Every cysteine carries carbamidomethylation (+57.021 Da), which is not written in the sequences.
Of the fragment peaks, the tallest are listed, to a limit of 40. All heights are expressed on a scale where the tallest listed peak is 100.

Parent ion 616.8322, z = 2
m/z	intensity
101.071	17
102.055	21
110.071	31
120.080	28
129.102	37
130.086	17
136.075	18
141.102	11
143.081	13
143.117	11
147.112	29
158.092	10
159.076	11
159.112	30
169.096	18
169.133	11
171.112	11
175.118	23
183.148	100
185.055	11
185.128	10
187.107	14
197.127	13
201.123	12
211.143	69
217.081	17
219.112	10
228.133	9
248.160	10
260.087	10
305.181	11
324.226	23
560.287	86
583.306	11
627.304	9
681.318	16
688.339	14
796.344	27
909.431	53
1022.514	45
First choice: LPLLDSGTMGTK
Posterior probability: 0.99
Mods: none
Chemical formula: C53H93N13O18S
Monoisotopic mass: 1231.6482 Da
Precursor mass error: +1.3 ppm
Explained intensity: 60%
Cleavages seen: 8 of 11
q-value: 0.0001
Observed mass: 1231.650 Da
Explained peaks:
y1-18: 129.102
y1-17: 130.086
y1: 147.112
int(GT): 159.076
a2: 183.148
b2: 211.143
y2: 248.160
int(DSG): 260.087
y3: 305.181
b3: 324.226
y11^2: 560.287
int(PLLDSG): 583.306
y7: 681.318
y8: 796.344
y9: 909.431
y10: 1022.514

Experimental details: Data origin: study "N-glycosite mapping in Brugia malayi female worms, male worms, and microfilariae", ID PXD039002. Organism(s): Brugia malayi. Protease for the digest: trypsin. Tandem mass spectra were obtained on Q Exactive.